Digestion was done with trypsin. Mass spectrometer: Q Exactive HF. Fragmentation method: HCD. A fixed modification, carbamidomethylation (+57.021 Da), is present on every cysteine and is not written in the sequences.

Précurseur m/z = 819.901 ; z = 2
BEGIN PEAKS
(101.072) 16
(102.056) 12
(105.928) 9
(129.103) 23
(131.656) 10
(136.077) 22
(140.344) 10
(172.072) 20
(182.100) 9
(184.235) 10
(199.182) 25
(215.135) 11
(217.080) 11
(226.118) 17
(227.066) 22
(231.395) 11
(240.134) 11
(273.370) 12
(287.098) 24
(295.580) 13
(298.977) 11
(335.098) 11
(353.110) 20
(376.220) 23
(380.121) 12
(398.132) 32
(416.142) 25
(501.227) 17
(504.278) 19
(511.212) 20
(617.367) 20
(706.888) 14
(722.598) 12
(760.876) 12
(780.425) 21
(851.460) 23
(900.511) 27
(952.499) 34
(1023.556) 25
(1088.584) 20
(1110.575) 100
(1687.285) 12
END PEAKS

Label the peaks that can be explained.
y10 at 1110.575, y8 at 952.499, b4-H2O at 398.132, y9 at 1023.556, b4 at 416.142, int DGN at 287.098, y7 at 851.460, y3 at 376.220, y1-H2O at 129.103, b2-H2O at 227.066, Y immonium at 136.077, y6 at 780.425, y5 at 617.367, int GN at 172.072, b5-H2O at 511.212, y4 at 504.278, Q immonium at 101.072, a1 at 102.056, a2 at 217.080

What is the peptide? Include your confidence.
* EDGNISATAYLQTQK (99%)

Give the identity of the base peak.
m/z 1110.575 is due to y10, that is, the last 10 residues (SATAYLQTQK), charge 1+.

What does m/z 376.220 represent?
The ion observed at m/z 376.220 is y3. It represents the last 3 residues (TQK), charge 1+.